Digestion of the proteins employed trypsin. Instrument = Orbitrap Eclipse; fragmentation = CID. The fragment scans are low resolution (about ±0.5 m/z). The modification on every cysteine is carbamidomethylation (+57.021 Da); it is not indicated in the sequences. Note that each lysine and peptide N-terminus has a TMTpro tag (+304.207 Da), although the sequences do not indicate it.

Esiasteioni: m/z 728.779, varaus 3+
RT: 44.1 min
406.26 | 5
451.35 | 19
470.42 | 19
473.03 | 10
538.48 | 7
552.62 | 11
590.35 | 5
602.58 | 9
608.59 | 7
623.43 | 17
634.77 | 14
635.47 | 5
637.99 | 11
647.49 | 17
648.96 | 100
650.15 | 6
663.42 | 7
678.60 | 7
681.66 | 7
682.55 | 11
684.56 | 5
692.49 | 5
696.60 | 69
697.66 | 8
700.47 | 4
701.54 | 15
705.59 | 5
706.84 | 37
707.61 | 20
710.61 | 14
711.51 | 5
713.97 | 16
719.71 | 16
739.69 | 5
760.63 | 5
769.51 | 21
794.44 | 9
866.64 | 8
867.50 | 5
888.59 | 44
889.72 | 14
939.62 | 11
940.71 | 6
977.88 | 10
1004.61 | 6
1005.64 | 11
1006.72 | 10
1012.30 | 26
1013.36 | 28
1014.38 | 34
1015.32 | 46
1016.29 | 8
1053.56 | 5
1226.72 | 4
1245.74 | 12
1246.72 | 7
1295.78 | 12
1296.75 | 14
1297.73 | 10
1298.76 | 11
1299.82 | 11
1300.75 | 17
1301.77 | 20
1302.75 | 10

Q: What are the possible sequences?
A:
  TTKPPYPGSPVK: 99%

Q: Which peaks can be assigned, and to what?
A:
* 451.35 = y1 +K
* 647.49 = y3 +PV
* 888.59 = y6 +PGS
* 1245.74 = y9 +PPY
* 623.43 = y9++
* 406.26 = b1 +T
* 939.62 = b3 +TK
* 470.42 = b3++
* 1296.75 = b6 +PPY
* 648.96 = b6++
* 769.51 = b9++ +PGS
* 760.63 = b9-H2O++
* 889.72 = y6 isotope
* 940.71 = b3 isotope
* 1246.72 = y9 isotope
* 1297.73 = b6 isotope

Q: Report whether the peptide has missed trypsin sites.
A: None present.

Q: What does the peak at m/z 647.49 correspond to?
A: m/z 647.49 corresponds to y3, i.e. the last 3 residues (PVK), charge 1+.